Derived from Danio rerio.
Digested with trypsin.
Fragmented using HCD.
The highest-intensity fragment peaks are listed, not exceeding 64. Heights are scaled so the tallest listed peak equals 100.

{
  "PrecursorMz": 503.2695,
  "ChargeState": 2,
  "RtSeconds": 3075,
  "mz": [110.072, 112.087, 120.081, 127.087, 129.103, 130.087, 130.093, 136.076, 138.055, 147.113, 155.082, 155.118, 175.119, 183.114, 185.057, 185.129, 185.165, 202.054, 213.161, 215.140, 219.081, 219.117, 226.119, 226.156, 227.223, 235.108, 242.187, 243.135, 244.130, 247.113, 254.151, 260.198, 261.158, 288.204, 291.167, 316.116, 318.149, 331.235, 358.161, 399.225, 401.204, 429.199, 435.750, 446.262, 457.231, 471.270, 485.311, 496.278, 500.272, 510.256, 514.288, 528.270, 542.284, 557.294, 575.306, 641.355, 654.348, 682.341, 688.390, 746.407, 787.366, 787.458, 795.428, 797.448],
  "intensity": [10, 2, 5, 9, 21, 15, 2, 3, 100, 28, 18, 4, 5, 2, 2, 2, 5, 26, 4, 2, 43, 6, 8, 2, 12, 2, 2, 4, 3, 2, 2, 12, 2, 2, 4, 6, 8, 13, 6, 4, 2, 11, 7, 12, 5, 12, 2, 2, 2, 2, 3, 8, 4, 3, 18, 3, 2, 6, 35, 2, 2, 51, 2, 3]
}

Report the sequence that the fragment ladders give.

The precursor has m/z 503.2695 and charge 2+, which gives a neutral mass of 1004.524 Da.

The y ladder begins at 19.018 (water plus a proton) and is read from the C-terminus:
y1 147.113: +128.095 = K
y2 260.198: +113.085 = L/I
y3 331.235: +71.037 = A
y4 446.262: +115.027 = D
y5 575.306: +129.044 = E
y6 688.390: +113.084 = L/I
y7 787.458: +99.068 = V
Subtract the last y ion from the whole peptide (MH+): 218.07 = a gap, perhaps A + M(+15.99), or M + S

b series (read from the N-terminus; start 1.007, a proton):
b2 219.081: +218.074 = a gap, perhaps A + M(+15.99), or M + S
b3 318.149: +99.068 = V

Result: [gap 218.074]VLEDALK, incomplete where a mass is shown. Mass does not tell L from I, so L stands for either.

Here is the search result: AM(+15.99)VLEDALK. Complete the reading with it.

AM(+15.99) accounts for the 218.074 gap (calc. 218.073).
Peptide mass: 1004.521 Da (calculated).

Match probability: 99%
Ions assigned:
y1+ 147.113
y2+ 260.198
y3+ 331.235
y4+ 446.262
y5+ 575.306
y6+ 688.390
y7+ 787.458
b2+ 219.081
b3+ 318.149
y1-H2O+ 129.103
y1-NH3+ 130.087
y2-H2O+ 242.187
y5-H2O+ 557.294
b2-CH4SO+ 155.082
b3-CH4SO+ 254.151
b5-CH4SO+ 496.278
b7-CH4SO+ 682.341
b8-CH4SO+ 795.428
precursor-CH4SO++ 471.270
internal EDA 316.116
internal LED 358.161
internal LEDA 429.199
internal VLED 457.231